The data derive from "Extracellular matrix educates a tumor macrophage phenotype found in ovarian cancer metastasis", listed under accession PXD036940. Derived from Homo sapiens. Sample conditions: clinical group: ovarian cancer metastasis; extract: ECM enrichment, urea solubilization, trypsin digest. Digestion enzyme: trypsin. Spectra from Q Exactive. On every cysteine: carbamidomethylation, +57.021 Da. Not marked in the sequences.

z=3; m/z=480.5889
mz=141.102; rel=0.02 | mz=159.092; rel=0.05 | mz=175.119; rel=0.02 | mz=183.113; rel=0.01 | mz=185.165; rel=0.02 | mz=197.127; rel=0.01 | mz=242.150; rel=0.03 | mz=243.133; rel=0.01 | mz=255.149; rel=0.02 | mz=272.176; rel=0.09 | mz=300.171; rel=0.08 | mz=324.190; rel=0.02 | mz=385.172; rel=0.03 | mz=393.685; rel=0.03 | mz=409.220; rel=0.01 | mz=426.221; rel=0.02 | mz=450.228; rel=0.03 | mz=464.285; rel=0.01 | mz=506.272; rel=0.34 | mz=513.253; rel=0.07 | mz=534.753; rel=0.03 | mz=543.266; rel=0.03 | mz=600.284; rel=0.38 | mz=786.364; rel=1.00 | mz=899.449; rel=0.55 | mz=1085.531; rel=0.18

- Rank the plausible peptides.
  AAVLWLWSSHNR - almost certain

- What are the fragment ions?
  175.119 y1 | 426.221 y3 | 513.253 y4 | 600.284 y5 | 786.364 y6 | 393.685 y6++ | 899.449 y7 | 450.228 y7++ | 1085.531 y8 | 543.266 y8++ | 242.150 b3 | 385.172 y6-NH3++ | 534.753 y8-NH3++ | 272.176 internal LW-CO | 300.171 internal LW | 159.092 imm W

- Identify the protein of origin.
  Sulfhydryl oxidase 1 (QSOX1, O00391), residues 472 to 483.